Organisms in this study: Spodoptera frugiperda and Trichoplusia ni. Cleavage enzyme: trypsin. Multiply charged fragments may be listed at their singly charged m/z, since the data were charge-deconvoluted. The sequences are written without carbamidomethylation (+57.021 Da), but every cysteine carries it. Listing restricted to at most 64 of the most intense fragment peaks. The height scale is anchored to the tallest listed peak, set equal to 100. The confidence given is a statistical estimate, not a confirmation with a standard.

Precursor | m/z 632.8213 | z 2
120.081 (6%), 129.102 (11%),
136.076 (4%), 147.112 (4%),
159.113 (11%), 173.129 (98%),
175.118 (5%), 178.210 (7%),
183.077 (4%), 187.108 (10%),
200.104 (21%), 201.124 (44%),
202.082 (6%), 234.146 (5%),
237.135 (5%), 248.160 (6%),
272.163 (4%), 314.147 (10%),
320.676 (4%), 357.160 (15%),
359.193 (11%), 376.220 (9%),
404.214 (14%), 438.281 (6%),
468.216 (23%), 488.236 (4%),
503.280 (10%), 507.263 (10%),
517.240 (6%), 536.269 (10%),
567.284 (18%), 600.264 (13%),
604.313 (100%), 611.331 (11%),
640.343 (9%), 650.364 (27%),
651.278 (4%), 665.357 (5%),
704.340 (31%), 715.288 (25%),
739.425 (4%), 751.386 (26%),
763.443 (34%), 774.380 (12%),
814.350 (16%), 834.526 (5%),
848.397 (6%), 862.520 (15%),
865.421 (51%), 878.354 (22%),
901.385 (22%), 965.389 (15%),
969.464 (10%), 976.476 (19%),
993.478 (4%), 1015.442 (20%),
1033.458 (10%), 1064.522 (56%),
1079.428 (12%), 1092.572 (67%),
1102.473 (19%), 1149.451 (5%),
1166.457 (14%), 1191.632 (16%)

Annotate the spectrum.
147.112 y1; 248.160 y2; 376.220 y3; 507.263 y4; 604.313 y5; 751.386 y6; 865.421 y7; 993.478 y8; 1064.522 y9; 201.124 b2; 272.163 b3; 129.102 y1-H2O; 359.193 y3-NH3; 848.397 y7-NH3; 488.236 y8-H2O(2+); 173.129 a2; 314.147 int AQN; 357.160 int PMQ; 120.081 imm(F)

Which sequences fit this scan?
SIAQNFPMQTK, probability 0.99

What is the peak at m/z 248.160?
It is y2 at m/z 248.160: the last 2 residues (TK), charge 1+.

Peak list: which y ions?
y1, y2, y3, y4, y5, y6, y7, y8 and y9.